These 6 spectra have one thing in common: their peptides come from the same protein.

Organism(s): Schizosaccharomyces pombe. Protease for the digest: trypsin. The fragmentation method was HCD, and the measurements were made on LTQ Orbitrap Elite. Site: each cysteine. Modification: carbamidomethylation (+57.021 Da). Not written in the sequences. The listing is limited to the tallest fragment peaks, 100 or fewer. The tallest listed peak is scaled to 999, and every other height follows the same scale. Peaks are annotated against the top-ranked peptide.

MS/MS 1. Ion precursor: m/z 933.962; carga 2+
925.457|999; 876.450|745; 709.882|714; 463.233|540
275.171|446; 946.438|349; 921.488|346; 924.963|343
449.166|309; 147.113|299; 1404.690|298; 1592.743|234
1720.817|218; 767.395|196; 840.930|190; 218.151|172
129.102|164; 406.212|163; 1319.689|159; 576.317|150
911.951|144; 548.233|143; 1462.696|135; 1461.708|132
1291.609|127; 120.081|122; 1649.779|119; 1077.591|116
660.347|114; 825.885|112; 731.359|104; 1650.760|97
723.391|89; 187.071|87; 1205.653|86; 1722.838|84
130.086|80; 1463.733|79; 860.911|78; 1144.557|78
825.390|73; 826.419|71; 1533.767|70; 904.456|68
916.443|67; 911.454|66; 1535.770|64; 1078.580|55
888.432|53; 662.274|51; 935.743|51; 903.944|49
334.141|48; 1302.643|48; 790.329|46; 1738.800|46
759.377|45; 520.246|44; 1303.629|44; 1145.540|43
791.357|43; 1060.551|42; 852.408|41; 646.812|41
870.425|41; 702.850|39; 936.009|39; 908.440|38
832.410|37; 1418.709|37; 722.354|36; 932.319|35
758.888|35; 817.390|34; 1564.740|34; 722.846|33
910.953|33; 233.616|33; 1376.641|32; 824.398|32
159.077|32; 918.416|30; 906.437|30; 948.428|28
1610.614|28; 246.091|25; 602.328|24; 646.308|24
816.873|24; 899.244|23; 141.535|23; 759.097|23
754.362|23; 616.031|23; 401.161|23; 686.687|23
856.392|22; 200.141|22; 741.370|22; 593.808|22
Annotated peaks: [(147.113, "y1 +K"), (218.151, "y2 +A"), (275.171, "y3 +G"), (406.212, "y4 +M"), (463.233, "y5 +G"), (576.317, "y6 +L"), (723.391, "y7 +F"), (921.488, "y9 +PT"), (1077.591, "y10 +R"), (1205.653, "y11 +Q"), (1319.689, "y12 +N"), (660.347, "y12^2"), (709.882, "y13^2 +V"), (1533.767, "y14 +D"), (767.395, "y14^2"), (840.930, "y15^2 +F"), (876.450, "y16^2 +A"), (187.071, "b2 +DA"), (334.141, "b3 +F"), (449.166, "b4 +D"), (548.233, "b5 +V"), (662.274, "b6 +N"), (790.329, "b7 +Q"), (946.438, "b8 +R"), (1291.609, "b11 +PTF"), (646.308, "b11^2"), (1404.690, "b12 +L"), (702.850, "b12^2"), (1461.708, "b13 +G"), (731.359, "b13^2"), (1592.743, "b14 +M"), (1649.779, "b15 +G"), (825.390, "b15^2"), (1720.817, "b16 +A"), (860.911, "b16^2"), (129.102, "y1-H2O"), (130.086, "y1-NH3"), (200.141, "y2-H2O"), (904.456, "y9-NH3"), (1060.551, "y10-NH3"), (758.888, "y14-NH3^2"), (832.410, "y15-NH3^2"), (722.354, "b13-H2O^2"), (722.846, "b13-NH3^2"), (816.873, "b15-NH3^2"), (159.077, "a2"), (924.963, "precursor-H2O^2"), (925.457, "precursor-NH3^2"), (246.091, "internal-GMG"), (120.081, "Imm-F"), (825.885, "b15^2 iso1")]
Matches:
  DAFDVNQRPTFLGMGAK (0.99)

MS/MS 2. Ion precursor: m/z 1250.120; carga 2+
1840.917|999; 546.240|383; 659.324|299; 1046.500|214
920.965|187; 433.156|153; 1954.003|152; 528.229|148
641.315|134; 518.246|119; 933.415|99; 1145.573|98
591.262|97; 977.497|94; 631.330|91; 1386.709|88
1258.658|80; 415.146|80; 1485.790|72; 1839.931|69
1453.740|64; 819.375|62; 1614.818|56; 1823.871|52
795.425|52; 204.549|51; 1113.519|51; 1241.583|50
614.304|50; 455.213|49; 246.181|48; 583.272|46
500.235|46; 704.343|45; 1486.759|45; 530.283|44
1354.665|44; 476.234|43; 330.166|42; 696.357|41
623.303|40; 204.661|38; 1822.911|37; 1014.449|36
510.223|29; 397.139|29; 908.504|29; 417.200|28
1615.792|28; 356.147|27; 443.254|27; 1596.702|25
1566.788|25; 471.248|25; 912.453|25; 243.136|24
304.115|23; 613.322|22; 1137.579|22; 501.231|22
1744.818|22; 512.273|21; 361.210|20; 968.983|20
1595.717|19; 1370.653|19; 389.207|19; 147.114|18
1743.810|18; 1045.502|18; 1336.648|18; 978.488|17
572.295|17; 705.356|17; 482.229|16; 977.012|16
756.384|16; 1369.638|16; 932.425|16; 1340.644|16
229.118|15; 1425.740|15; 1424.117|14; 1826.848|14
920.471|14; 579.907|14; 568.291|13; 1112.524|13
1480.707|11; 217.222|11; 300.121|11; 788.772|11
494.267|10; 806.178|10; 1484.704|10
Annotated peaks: [(147.114, "y1 +K"), (246.181, "y2 +V"), (361.210, "y3 +D"), (476.234, "y4 +D"), (591.262, "y5 +N[Deamidated]"), (704.343, "y6 +L"), (819.375, "y7 +D"), (933.415, "y8 +N"), (1046.500, "y9 +L"), (1145.573, "y10 +V"), (1258.658, "y11 +L"), (1386.709, "y12 +Q"), (1485.790, "y13 +V"), (1614.818, "y14 +E"), (1840.917, "y16 +PE"), (920.965, "y16^2"), (1954.003, "y17 +L"), (977.497, "y17^2"), (433.156, "b4"), (546.240, "b5 +I"), (659.324, "b6 +L"), (756.384, "b7 +P"), (1014.449, "b9 +EE"), (1113.519, "b10 +V"), (1241.583, "b11 +Q"), (1354.665, "b12 +L"), (1453.740, "b13 +V"), (1822.911, "y16-H2O"), (1823.871, "y16-NH3"), (912.453, "y16-NH3^2"), (968.983, "y17-NH3^2"), (300.121, "b3-H2O"), (415.146, "b4-H2O"), (528.229, "b5-H2O"), (641.315, "b6-H2O"), (1336.648, "b12-H2O"), (518.246, "a5"), (631.330, "a6"), (1425.740, "a13"), (229.118, "internal-DI"), (304.115, "internal-STD"), (330.166, "internal-TDI"), (356.147, "internal-PEE"), (417.200, "internal-STDI"), (455.213, "internal-PEEV"), (583.272, "internal-PEEVQ"), (696.357, "internal-PEEVQL")]
Matches:
  ESTDILPEEVQLVLNDLN[Deamidated]DDVK (0.99)

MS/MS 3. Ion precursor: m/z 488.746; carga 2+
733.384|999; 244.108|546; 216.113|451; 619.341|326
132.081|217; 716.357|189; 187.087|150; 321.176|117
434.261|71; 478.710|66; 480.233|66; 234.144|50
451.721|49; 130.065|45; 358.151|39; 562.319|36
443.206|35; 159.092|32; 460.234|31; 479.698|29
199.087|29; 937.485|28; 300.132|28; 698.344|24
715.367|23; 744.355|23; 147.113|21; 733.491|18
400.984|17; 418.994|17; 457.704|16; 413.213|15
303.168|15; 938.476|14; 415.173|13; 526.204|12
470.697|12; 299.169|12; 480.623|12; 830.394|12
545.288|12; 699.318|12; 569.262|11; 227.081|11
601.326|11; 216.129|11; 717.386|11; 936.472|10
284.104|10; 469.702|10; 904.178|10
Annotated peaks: [(147.113, "y1 +K"), (234.144, "y2 +S"), (321.176, "y3 +S"), (434.261, "y4 +L"), (562.319, "y5 +Q"), (619.341, "y6 +G"), (733.384, "y7 +N"), (460.234, "y8^2 +W"), (244.108, "b2 +GW"), (358.151, "b3 +N"), (415.173, "b4 +G"), (303.168, "y3-H2O"), (545.288, "y5-NH3"), (601.326, "y6-H2O"), (715.367, "y7-H2O"), (716.357, "y7-NH3"), (451.721, "y8-NH3^2"), (526.204, "b5-NH3"), (216.113, "a2"), (480.233, "precursor-NH3^2"), (299.169, "internal-GQL"), (300.132, "internal-NGQ"), (413.213, "internal-NGQL"), (159.092, "Imm-W")]
Matches:
  GWNGQLSSK (0.99)

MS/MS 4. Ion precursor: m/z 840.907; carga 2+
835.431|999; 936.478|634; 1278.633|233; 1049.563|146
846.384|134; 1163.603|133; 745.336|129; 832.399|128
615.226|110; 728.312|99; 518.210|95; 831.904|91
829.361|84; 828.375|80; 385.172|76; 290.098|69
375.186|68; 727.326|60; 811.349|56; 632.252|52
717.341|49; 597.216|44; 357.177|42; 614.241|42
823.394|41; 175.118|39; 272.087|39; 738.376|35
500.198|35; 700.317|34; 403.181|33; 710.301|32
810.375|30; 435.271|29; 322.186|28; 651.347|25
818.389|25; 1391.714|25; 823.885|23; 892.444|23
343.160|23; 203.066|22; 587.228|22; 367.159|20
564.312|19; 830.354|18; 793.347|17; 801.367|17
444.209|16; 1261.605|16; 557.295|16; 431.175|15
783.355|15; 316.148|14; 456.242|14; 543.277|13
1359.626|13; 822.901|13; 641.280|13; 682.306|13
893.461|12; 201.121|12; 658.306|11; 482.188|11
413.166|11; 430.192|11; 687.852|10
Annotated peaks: [(175.118, "y1 +R"), (322.186, "y2 +F"), (435.271, "y3 +L"), (564.312, "y4 +E"), (651.347, "y5 +S"), (738.376, "y6 +S"), (835.431, "y7 +P"), (936.478, "y8 +T"), (1049.563, "y9 +L"), (1163.603, "y10 +N"), (1278.633, "y11 +D"), (1391.714, "y12 +I"), (203.066, "b2 +SN[Deamidated]"), (290.098, "b3 +S"), (403.181, "b4 +I"), (518.210, "b5 +D"), (632.252, "b6 +N"), (745.336, "b7 +L"), (846.384, "b8 +T"), (1359.626, "b13"), (1261.605, "y11-NH3"), (687.852, "y12-NH3^2"), (272.087, "b3-H2O"), (385.172, "b4-H2O"), (500.198, "b5-H2O"), (614.241, "b6-H2O"), (615.226, "b6-NH3"), (727.326, "b7-H2O"), (728.312, "b7-NH3"), (828.375, "b8-H2O"), (829.361, "b8-NH3"), (375.186, "a4"), (717.341, "a7"), (818.389, "a8"), (831.904, "precursor-H2O^2"), (832.399, "precursor-NH3^2"), (201.121, "internal-SI"), (316.148, "internal-N[Deamidated]SI"), (343.160, "internal-IDN"), (430.192, "internal-SIDN"), (431.175, "internal-N[Deamidated]SID"), (444.209, "internal-DNLT"), (456.242, "internal-IDNL")]
Matches:
  SN[Deamidated]SIDNLTPSSELFR (0.98)

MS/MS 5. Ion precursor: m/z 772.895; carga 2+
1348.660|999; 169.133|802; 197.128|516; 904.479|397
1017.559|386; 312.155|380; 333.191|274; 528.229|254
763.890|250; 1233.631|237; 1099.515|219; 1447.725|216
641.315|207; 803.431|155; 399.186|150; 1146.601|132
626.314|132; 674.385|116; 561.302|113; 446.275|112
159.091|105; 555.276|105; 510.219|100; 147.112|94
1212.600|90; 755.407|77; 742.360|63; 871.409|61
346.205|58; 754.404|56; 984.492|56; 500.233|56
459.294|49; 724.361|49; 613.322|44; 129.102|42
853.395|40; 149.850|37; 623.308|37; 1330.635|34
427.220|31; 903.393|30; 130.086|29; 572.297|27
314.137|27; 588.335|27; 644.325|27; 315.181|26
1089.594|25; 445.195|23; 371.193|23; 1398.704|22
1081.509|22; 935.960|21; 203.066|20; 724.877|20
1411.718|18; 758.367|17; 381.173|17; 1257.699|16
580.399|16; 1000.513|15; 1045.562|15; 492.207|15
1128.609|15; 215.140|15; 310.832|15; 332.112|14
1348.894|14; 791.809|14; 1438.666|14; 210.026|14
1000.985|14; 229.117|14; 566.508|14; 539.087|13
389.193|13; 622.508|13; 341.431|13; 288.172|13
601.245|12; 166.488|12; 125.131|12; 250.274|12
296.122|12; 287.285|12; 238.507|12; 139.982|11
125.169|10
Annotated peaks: [(147.112, "y1 +K"), (333.191, "y2 +W"), (446.275, "y3 +I"), (561.302, "y4 +D"), (674.385, "y5 +L"), (803.431, "y6 +E"), (904.479, "y7 +T"), (1017.559, "y8 +L"), (1146.601, "y9 +E"), (1233.631, "y10 +S"), (1348.660, "y11 +D"), (1447.725, "y12 +V"), (724.361, "y12^2"), (197.128, "b2 +PV"), (312.155, "b3 +D"), (399.186, "b4 +S"), (528.229, "b5 +E"), (641.315, "b6 +L"), (742.360, "b7 +T"), (871.409, "b8 +E"), (984.492, "b9 +L"), (1099.515, "b10 +D"), (1212.600, "b11 +I"), (129.102, "y1-H2O"), (130.086, "y1-NH3"), (315.181, "y2-H2O"), (1330.635, "y11-H2O"), (381.173, "b4-H2O"), (510.219, "b5-H2O"), (623.308, "b6-H2O"), (853.395, "b8-H2O"), (1081.509, "b10-H2O"), (169.133, "a2"), (371.193, "a4"), (500.233, "a5"), (613.322, "a6"), (763.890, "precursor-H2O^2"), (203.066, "internal-DS"), (215.140, "internal-LT"), (229.117, "internal-LD"), (445.195, "internal-DSEL"), (159.091, "Imm-W")]
Matches:
  PVDSELTELDIWK (0.99)

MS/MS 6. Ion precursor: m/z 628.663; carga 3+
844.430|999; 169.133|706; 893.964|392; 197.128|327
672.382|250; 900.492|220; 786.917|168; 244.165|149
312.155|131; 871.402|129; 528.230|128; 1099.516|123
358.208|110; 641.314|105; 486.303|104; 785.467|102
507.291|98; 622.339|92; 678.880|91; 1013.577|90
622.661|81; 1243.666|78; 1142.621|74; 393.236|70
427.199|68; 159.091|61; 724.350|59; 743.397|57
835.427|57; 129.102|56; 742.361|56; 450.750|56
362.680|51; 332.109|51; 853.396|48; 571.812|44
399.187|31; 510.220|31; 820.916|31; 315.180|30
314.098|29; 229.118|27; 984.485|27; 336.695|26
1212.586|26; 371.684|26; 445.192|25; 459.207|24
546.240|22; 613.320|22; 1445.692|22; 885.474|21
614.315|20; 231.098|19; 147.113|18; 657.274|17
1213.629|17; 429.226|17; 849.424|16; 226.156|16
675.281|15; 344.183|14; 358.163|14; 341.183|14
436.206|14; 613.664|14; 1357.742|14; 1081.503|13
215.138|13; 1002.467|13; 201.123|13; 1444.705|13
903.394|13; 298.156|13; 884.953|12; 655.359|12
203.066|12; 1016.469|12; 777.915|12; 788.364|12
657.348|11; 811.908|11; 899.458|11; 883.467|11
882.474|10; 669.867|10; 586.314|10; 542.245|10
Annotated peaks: [(147.113, "y1 +K"), (244.165, "y2 +P"), (358.208, "y3 +N"), (486.303, "y4 +K"), (672.382, "y5 +W"), (336.695, "y5^2"), (785.467, "y6 +I"), (393.236, "y6^2"), (900.492, "y7 +D"), (450.750, "y7^2"), (1013.577, "y8 +L"), (507.291, "y8^2"), (1142.621, "y9 +E"), (571.812, "y9^2"), (1243.666, "y10 +T"), (622.339, "y10^2"), (678.880, "y11^2 +L"), (743.397, "y12^2 +E"), (786.917, "y13^2 +S"), (844.430, "y14^2 +D"), (893.964, "y15^2 +V"), (197.128, "b2 +PV"), (312.155, "b3 +D"), (399.187, "b4 +S"), (528.230, "b5 +E"), (641.314, "b6 +L"), (742.361, "b7 +T"), (871.402, "b8 +E"), (984.485, "b9 +L"), (1099.516, "b10 +D"), (820.916, "b14^2"), (129.102, "y1-H2O"), (226.156, "y2-H2O"), (341.183, "y3-NH3"), (655.359, "y5-NH3"), (882.474, "y7-H2O"), (883.467, "y7-NH3"), (777.915, "y13-H2O^2"), (835.427, "y14-H2O^2"), (884.953, "y15-H2O^2"), (510.220, "b5-H2O"), (724.350, "b7-H2O"), (853.396, "b8-H2O"), (1081.503, "b10-H2O"), (811.908, "b14-H2O^2"), (169.133, "a2"), (613.320, "a6"), (622.661, "precursor-H2O^3"), (201.123, "internal-LD-CO"), (203.066, "internal-DS"), (215.138, "internal-LT"), (229.118, "internal-LD"), (231.098, "internal-TE"), (314.098, "internal-DSE-H2O"), (315.180, "internal-WK"), (332.109, "internal-DSE"), (344.183, "internal-ELT"), (358.163, "internal-ELD"), (429.226, "internal-WKN"), (445.192, "internal-DSEL"), (459.207, "internal-TELD"), (159.091, "Imm-W")]
Matches:
  PVDSELTELDIWKNPK (0.99)

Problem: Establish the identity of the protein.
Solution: Pre-mRNA-splicing factor cwf28 (cwf28, O43031).

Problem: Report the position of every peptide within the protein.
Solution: ESTDILPEEVQLVLNDLNDDVK (130-151), GWNGQLSSK (205-213), DAFDVNQRPTFLGMGAK (214-230), PVDSELTELDIWK (231-243), PVDSELTELDIWKNPK (231-246), SNSIDNLTPSSELFR (275-289).

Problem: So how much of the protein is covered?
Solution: Out of 381 residues, 79; that is 21%.